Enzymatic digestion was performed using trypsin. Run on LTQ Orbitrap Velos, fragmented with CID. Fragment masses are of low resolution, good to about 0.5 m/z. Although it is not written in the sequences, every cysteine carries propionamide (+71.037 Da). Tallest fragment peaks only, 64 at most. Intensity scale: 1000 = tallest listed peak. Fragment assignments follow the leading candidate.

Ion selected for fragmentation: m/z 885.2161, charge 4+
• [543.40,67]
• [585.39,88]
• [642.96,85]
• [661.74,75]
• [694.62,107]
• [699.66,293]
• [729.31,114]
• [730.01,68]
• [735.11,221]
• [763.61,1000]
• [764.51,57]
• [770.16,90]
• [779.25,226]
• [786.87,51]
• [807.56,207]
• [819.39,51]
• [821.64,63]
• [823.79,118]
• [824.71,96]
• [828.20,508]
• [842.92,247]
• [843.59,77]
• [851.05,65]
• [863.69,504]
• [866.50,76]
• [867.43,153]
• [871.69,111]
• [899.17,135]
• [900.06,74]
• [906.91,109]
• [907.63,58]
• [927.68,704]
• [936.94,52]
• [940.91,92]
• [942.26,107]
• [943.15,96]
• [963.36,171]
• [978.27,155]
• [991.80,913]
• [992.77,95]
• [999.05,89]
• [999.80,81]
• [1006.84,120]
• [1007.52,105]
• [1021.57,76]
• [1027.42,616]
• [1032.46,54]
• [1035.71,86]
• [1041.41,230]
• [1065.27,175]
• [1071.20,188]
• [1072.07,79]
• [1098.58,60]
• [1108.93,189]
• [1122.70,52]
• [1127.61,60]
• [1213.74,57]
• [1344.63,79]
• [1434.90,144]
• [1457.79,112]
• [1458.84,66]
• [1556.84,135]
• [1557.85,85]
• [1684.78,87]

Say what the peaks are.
[(543.40, "y5"), (1098.58, "y10"), (585.39, "y11 2+ +A"), (699.66, "y13 2+ +ID"), (735.11, "y14 2+ +A"), (763.61, "y15 2+ +G"), (828.20, "y16 2+ +E"), (863.69, "y17 2+ +A"), (899.17, "y18 2+ +A"), (927.68, "y19 2+ +G"), (991.80, "y21 2+ +GA"), (661.74, "y21 3+"), (1041.41, "y22 2+ +V"), (694.62, "y22 3+"), (821.64, "y25 3+ +HML"), (940.91, "y28 3+ +DEL"), (978.27, "y29 3+ +I"), (1027.42, "y30 3+ +F"), (1065.27, "y31 3+ +I"), (1108.93, "y32 3+ +M"), (1213.74, "b10"), (1344.63, "b11 +M"), (1457.79, "b12 +L"), (729.31, "b12 2+"), (1556.84, "b13 +V"), (779.25, "b13 2+"), (807.56, "b14 2+ +G"), (1684.78, "b15 +A"), (842.92, "b15 2+"), (871.69, "b16 2+ +G"), (906.91, "b17 2+ +A"), (1006.84, "b19 2+ +AE"), (1035.71, "b20 2+ +G"), (1071.20, "b21 2+ +A"), (1127.61, "b22 2+ +I"), (963.36, "y20 2+ or b8"), (1458.84, "b12 M+1"), (1557.85, "b13 M+1")]

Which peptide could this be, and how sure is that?
DVMIFIDELHMLVGAGAAEGAIDASNILKPALSR
Posterior probability: 99%

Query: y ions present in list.
y5, y10, y11, y13, y14, y15, y16, y17, y18, y19, y21, y22, y25, y28, y29, y30, y31 and y32.

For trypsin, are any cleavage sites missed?
No, none.

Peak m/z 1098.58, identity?
You are looking at y10 at m/z 1098.58, which corresponds to the last 10 residues (SNILKPALSR), charge 1+.

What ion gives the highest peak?
m/z 763.61: y15 2+, the last 15 residues (GAIDASNILKPALSR), charge 2+.